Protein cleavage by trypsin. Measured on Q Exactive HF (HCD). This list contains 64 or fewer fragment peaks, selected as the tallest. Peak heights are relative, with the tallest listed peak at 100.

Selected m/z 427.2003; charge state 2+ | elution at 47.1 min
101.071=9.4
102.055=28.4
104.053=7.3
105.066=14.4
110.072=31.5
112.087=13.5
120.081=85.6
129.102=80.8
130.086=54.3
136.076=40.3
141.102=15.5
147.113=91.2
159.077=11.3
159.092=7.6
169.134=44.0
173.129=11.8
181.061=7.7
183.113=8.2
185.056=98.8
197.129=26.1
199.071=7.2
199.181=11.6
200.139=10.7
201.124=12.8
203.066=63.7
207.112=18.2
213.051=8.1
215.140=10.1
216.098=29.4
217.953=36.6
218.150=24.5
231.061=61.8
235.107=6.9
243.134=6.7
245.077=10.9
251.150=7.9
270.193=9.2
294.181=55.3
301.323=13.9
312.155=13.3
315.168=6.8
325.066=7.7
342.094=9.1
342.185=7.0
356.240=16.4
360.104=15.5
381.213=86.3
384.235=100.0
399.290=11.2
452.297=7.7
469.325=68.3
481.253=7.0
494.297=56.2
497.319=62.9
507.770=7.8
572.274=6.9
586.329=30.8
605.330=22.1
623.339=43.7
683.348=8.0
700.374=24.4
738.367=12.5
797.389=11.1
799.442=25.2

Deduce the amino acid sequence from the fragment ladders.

A precursor at m/z 427.2003 with charge 2+ means a neutral mass of 852.386 Da.

Start at 19.018 (water plus a proton) and follow the y series from the C-terminus:
y1 147.113: +128.095 = K
y2 294.181: +147.068 = F
y3 381.213: +87.032 = S
y4 494.297: +113.084 = L/I
y5 623.339: +129.042 = E
y6 738.367: +115.028 = D
End of the y ladder to MH+: 115.03 = D

In the b series, reading runs from the N-terminus and begins at a proton (1.007):
b2 231.061: +230.054 = possibly D + D
b3 360.104: +129.043 = E

Result: DDELSFK, 852.387 Da (calculated). The masses do not tell L from I, so that choice is not read from the ladders.

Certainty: probable, 95%
Marked peaks: y1 147.113, y2 294.181, y3 381.213, y4 494.297, y5 623.339, y6 738.367, b2 231.061, b3 360.104, y1-H2O 129.102, y1-NH3 130.086, y5-H2O 605.330, b2-H2O 213.051, b3-H2O 342.094, a2 203.066, Imm-E 102.055, Imm-F 120.081